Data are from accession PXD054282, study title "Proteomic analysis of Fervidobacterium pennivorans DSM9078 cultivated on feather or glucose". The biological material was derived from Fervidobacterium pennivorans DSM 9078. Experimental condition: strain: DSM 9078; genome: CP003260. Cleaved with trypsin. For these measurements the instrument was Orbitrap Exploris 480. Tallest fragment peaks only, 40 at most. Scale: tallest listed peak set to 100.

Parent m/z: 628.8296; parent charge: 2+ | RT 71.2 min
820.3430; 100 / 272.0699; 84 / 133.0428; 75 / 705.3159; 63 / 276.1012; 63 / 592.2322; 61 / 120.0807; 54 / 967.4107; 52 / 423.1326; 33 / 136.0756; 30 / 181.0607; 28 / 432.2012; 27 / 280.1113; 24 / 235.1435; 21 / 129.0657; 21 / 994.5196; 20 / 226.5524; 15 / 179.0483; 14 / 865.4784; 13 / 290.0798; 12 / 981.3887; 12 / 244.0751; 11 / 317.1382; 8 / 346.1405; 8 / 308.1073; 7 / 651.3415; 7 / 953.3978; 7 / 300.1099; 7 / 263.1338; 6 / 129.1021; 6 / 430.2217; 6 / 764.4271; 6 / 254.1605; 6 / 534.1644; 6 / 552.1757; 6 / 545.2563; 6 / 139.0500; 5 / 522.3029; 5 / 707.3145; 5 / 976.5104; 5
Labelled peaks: {"522.3029": "y4", "651.3415": "y5 +E", "764.4271": "y6 +L", "865.4784": "y7 +T", "994.5196": "y8 +E", "263.1338": "b2 +VY", "976.5104": "y8-H2O", "235.1435": "a2", "120.0807": "imm. F", "136.0756": "imm. Y"}
Best hit: VYETLEFISR
Chance of being right: 90%
Molecular formula: C58H89N13O18
Precursor error: -0.2 ppm
Matched intensity: 18%
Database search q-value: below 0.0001
Protein match: Polymerase/histidinol phosphatase N-terminal domain-containing protein (Ferpe_0423, H9UAM0)
Cleavage: one end was not made by the enzyme